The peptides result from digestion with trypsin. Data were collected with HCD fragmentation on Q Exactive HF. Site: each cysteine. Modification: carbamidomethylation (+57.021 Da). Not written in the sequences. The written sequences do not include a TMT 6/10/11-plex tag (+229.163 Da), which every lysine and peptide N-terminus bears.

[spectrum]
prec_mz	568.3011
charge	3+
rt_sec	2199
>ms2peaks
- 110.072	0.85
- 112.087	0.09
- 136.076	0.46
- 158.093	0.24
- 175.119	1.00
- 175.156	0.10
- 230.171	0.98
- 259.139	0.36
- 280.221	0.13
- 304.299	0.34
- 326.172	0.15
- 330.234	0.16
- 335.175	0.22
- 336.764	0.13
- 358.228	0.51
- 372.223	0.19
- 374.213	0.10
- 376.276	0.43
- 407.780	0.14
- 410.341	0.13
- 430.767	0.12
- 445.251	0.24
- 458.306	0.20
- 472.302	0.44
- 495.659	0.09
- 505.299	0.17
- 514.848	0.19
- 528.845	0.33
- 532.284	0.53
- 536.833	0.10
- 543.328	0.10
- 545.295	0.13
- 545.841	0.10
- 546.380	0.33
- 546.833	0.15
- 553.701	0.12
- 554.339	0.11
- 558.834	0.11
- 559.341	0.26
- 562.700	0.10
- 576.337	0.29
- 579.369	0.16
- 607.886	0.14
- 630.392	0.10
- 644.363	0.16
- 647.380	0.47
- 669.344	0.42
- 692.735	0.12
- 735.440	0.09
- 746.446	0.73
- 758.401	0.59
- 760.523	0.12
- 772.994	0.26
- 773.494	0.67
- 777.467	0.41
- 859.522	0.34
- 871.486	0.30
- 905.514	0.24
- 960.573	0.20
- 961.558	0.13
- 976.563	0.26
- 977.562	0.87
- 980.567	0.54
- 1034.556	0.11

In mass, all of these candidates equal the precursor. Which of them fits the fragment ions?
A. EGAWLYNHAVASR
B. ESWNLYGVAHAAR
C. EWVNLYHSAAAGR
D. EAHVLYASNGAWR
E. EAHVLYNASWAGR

Select C (EWVNLYHSAAAGR). Per candidate, the matched b and y ions number 1 for A, 1 for B, 11 for C, 1 for D and 1 for E.

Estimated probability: 0.99
Matched peaks: 175.119 (y1); 374.213 (y4); 445.251 (y5); 532.284 (y6); 669.344 (y7); 335.175 (y7^2); 545.295 (b2); 644.363 (b3); 758.401 (b4); 871.486 (b5); 1034.556 (b6); 158.093 (y1-NH3); 326.172 (y7-H2O^2); 110.072 (imm(H)); 112.087 (imm(R-NH3)); 136.076 (imm(Y)); 230.171 (cleaved tag)